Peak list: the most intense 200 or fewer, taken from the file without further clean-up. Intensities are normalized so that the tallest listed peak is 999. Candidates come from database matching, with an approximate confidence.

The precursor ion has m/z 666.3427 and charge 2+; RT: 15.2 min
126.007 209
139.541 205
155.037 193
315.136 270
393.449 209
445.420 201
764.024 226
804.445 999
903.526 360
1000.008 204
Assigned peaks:
315.136: b4
804.445: y8
903.526: y9
Peptide call: GGEANVSASEGIIK
How sure: tentative

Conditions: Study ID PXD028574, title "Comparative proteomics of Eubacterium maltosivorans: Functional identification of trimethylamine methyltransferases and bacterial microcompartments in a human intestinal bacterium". This one is from Eubacterium maltosivorans. Sample conditions: material: cells; medium: basal medium with 2.5 g/L peptone and 2.5 g/L yeast extract; time: late exponential phase. Digestion was done with trypsin. Instrument: Orbitrap Exploris 480 (fragmentation by HCD).